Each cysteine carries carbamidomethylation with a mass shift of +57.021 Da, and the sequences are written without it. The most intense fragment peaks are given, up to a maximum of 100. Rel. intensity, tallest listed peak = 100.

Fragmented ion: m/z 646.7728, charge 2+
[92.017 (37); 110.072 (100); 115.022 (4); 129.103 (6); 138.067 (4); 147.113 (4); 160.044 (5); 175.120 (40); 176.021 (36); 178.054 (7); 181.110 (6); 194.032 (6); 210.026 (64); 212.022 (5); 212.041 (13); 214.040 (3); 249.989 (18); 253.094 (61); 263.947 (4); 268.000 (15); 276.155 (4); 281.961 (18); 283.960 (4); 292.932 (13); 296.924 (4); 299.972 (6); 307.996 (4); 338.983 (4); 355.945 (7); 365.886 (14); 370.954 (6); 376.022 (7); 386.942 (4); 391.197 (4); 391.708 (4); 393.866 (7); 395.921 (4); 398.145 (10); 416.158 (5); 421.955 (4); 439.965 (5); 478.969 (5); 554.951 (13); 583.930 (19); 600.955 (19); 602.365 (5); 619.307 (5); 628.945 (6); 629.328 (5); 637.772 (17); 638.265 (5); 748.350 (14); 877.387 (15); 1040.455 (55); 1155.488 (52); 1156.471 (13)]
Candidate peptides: {"HDYEEVETDR": "confident"}
Modifications: none; Chemical formula: C53H77N15O23; Backbone bonds with an ion: 7 of 9; Order not shown by the fragments: V6-E7, T8-D9
Fragment annotation: {"110.072": "H immonium", "253.094": "b2", "1040.455": "y8", "1155.488": "y9", "175.120": "y1", "637.772": "p-H2O^2+", "877.387": "y7", "748.350": "y6", "398.145": "b3-H2O", "416.158": "b3", "619.307": "y5", "638.265": "p-NH3^2+", "391.197": "y3"}

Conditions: Proteins were cut into peptides with trypsin. Tandem mass spectra were obtained on Q Exactive.